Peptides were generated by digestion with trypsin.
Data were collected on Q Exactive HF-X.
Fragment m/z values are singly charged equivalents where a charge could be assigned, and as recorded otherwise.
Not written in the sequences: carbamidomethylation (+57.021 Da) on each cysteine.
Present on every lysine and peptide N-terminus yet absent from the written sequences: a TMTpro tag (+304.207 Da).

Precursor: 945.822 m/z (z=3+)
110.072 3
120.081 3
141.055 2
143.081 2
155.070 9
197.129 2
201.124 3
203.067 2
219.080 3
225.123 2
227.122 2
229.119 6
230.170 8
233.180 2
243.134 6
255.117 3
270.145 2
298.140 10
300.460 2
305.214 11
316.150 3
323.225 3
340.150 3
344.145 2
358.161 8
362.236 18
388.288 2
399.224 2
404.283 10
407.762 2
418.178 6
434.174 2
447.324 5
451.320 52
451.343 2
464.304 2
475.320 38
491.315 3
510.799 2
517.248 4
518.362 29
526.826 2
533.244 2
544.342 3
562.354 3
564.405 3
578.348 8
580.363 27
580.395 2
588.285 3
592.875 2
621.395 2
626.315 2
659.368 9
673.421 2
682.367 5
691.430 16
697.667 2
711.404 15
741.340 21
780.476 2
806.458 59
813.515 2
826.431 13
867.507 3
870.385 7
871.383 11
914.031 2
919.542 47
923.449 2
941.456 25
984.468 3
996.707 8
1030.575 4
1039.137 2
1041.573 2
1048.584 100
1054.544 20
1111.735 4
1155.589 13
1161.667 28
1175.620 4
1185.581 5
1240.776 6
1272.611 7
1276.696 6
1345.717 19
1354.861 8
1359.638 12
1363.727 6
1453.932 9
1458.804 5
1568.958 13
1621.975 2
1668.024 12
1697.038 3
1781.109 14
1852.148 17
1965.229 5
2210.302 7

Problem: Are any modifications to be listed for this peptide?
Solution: No, there is none to report.

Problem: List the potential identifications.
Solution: {"VSSIDLEIDSLSSMLDDMEK": "very high"}

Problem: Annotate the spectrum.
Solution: 451.320 (y1); 580.363 (y2); 711.404 (y3); 826.431 (y4); 941.456 (y5); 1054.544 (y6); 1185.581 (y7); 1272.611 (y8); 1359.638 (y9); 404.283 (b1); 491.315 (b2); 578.348 (b3); 691.430 (b4); 806.458 (b5); 919.542 (b6); 1048.584 (b7); 1161.667 (b8); 1276.696 (b9); 1363.727 (b10); 562.354 (y2-H2O); 923.449 (y5-H2O); 673.421 (b4-H2O); 1030.575 (b7-H2O); 1345.717 (b10-H2O); 1458.804 (b11-H2O); 201.124 (internal SI); 203.067 (internal DS); 219.080 (internal SM); 225.123 (internal LE-H2O); 229.119 (internal ID); 243.134 (internal LE); 298.140 (internal SID-H2O); 316.150 (internal SID); 340.150 (internal DLE-H2O); 344.145 (internal LDD); 358.161 (internal DLE); 305.214 (cleaved tag)

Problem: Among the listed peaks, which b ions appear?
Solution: b1, b2, b3, b4, b5, b6, b7, b8, b9 and b10.

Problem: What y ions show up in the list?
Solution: y1, y2, y3, y4, y5, y6, y7, y8 and y9.

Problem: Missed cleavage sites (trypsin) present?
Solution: Missed cleavages: none.